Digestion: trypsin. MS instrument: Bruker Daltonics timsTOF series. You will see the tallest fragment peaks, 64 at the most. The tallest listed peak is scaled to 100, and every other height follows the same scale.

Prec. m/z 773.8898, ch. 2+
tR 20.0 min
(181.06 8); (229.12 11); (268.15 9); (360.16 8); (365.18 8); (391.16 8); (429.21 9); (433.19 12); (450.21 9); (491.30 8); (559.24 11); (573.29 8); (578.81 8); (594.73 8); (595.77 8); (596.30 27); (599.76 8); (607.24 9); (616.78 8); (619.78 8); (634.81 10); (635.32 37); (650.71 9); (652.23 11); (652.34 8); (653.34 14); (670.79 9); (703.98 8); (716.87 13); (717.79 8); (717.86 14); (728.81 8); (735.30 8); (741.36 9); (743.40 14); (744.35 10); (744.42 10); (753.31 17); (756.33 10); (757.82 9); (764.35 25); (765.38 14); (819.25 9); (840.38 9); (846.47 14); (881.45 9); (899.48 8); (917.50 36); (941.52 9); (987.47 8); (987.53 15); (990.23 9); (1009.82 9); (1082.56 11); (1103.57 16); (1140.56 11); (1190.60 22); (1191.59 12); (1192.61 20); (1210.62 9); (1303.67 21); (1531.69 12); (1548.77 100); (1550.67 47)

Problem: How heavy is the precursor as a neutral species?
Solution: From (m/z − 1.00728) × 2 we get 1545.765 Da.

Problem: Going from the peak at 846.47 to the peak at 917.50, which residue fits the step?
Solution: Gap: 71.03 | Match: alanine (A) | Residue mass: 71.04

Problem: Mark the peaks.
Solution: y8 at 846.47, y9 +A at 917.50, y11 +DA at 1103.57, y12 +S at 1190.60, y13 +L at 1303.67, y13(2+) at 652.34, y14(2+) +E at 716.87, b5 at 559.24, p-17(2+) at 765.38

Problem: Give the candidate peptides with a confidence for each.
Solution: NELSDAAENKGTAVK, high, 99%

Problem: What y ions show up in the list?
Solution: y8, y9, y11, y12, y13 and y14.

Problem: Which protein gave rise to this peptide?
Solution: Small ribosomal subunit protein uS7 (rpsG, P66607, Escherichia coli), residues 122 to 136.